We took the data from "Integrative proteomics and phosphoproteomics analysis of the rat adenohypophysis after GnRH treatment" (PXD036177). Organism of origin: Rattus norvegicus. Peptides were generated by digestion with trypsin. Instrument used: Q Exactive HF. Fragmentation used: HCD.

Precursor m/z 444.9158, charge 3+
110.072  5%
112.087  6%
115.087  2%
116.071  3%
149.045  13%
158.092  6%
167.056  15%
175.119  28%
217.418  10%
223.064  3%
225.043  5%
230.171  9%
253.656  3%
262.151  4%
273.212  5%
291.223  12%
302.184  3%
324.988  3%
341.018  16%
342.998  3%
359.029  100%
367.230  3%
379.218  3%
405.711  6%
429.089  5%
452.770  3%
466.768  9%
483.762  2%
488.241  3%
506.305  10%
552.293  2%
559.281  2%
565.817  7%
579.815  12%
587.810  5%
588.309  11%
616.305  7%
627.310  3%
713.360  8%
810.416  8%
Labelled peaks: y1 = 175.119, y5 = 559.281, y6 = 616.305, y7 = 713.360, y8 = 810.416, y8^2 = 405.711, y9^2 = 483.762, b1 = 367.230, b7^2 = 466.768, b9^2 = 579.815, y1-17 = 158.092, b2-17 = 506.305, b2-17^2 = 253.656, b3-17^2 = 302.184, b5-17^2 = 379.218, Imm-H = 110.072, Imm-R-17 = 112.087, tag ion = 230.171
Call: [TMT6plex]-HRPPGASPER
P(correct): 99%
Modified residues: a TMT 6/10/11-plex tag on the N-terminus | Elemental formula: C54[13C]4H94N19[15N]O16 | Error: -0.4 ppm | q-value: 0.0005 | Protein match: Mannosyl-oligosaccharide glucosidase (Mogs, O88941) | Residues: 286-295 | Termini: one end was not made by the enzyme | Stretches of unproven order: A6-S7, P8-E9